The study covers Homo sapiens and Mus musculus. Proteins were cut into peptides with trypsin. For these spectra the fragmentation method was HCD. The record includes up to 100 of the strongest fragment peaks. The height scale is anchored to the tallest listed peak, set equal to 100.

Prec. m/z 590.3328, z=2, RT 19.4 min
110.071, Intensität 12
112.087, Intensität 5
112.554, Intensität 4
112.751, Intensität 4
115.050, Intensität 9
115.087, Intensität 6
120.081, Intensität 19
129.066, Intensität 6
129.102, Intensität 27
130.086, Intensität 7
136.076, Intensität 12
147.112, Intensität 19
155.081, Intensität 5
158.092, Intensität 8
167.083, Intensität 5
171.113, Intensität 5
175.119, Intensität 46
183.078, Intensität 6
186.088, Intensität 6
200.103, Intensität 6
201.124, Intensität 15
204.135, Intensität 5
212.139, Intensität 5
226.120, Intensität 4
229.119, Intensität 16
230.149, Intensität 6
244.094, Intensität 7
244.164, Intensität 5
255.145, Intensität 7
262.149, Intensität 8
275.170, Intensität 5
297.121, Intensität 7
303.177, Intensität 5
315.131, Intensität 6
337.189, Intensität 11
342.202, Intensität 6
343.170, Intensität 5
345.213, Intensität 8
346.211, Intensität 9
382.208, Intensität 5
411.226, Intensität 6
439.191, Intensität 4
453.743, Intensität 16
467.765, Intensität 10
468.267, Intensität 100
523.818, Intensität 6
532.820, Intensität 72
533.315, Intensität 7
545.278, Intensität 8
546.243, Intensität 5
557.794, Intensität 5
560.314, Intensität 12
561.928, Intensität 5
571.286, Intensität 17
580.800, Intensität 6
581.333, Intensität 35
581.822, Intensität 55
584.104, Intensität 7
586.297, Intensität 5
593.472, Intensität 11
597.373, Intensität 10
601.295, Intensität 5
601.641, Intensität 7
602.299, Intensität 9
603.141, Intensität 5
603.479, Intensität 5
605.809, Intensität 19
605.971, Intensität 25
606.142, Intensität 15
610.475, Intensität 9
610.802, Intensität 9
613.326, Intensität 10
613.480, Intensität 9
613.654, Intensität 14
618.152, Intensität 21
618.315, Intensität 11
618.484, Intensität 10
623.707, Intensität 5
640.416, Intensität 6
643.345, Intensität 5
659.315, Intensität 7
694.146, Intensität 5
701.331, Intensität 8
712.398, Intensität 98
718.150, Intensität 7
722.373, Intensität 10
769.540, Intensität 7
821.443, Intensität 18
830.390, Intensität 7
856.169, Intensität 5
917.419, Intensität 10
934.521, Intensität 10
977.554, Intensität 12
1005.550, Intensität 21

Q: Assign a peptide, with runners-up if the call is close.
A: DLIVRDHGVR
Probability correct: 0.98
Alternative assignments: none close

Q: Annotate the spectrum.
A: [(468.267, "y4"), (712.398, "b6"), (532.820, "y9++"), (581.822, "prec-NH3++"), (175.119, "y1"), (581.333, "prec-H2O++"), (1005.550, "b9"), (821.443, "y7-NH3"), (229.119, "b2"), (453.743, "b8++"), (201.124, "a2"), (110.071, "imm(H)"), (977.554, "a9"), (597.373, "b5"), (934.521, "y8-NH3"), (467.765, "y8-NH3++"), (722.373, "y6-NH3"), (158.092, "y1-NH3"), (411.226, "y7-NH3++"), (342.202, "b3"), (523.818, "y9-H2O++"), (112.087, "imm(R-NH3)")]

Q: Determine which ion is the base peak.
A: The peak at m/z 468.267 is the ion y4, which here means the last 4 residues (HGVR), charge 1+.

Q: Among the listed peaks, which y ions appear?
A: y1, y4 and y9.

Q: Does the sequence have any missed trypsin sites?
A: Uncut after R5; total 1.

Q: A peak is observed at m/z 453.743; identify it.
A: The peak at m/z 453.743 belongs to b8++, i.e. the first 8 residues (DLIVRDHG), charge 2+.